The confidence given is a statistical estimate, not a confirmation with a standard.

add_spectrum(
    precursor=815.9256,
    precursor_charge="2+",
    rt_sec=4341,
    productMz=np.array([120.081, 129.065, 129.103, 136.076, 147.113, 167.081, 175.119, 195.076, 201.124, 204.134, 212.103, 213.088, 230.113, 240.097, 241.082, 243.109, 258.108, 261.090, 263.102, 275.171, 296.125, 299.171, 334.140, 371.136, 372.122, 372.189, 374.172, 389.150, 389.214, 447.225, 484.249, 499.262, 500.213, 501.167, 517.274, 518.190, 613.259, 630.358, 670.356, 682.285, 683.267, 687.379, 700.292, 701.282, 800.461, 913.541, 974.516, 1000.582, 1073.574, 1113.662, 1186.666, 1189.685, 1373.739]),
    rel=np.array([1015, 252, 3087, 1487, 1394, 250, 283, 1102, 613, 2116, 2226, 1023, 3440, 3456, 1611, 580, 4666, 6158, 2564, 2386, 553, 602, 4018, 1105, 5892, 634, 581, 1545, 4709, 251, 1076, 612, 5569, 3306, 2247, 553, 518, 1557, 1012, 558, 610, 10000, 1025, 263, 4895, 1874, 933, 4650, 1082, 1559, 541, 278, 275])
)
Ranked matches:
  QEMELSLIGLQNAGK (0.99)
Elemental formula: C69H119N19O24S
Intensity explained: 75%
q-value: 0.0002
Neutral mass: 1629.837 Da
Stretches of unproven order: Q1-E2
Peaks accounted for: 687.379 y7 | 261.090 internal EM | 372.122 b3-NH3 | 800.461 y8 | 389.214 y4 | 258.108 b2 | 1000.582 y10 | 240.097 b2-H2O | 230.113 a2 | 501.167 b4-NH3 | 129.103 y1-H2O | 275.171 y3 | 517.274 y5 | 204.134 y2 | 913.541 y9 | 241.082 b2-NH3 | 1113.662 y11 | 630.358 y6 | 389.150 b3 | 147.113 y1 | 371.136 b3-H2O | 700.292 b6-H2O | 670.356 y7-NH3 | 372.189 y4-NH3 | 201.124 internal LS | 299.171 internal GLQ | 374.172 internal MEL | 243.109 internal QN | 518.190 b4 | 613.259 b5-H2O | 1373.739 y13 | 701.282 b6-NH3 | 129.065 internal AG

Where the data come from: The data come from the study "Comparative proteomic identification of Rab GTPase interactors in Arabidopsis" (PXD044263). Taxon: Arabidopsis thaliana. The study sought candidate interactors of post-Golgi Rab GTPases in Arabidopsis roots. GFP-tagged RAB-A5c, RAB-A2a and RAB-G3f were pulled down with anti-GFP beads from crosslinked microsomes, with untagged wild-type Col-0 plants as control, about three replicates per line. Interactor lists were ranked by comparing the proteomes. The sample: strain: Col-0; material: roots; treatment: naphthyl acetic acid; dose: 5 µM; time: 3 days after treatment (17 days growth); medium: 0.3x Murashige and Skoog, 1% sucrose, liquid; extract: anti-GFP co-immunoprecipitation of crosslinked microsomes. The enzyme used for digestion was trypsin. Source instrument: Q Exactive.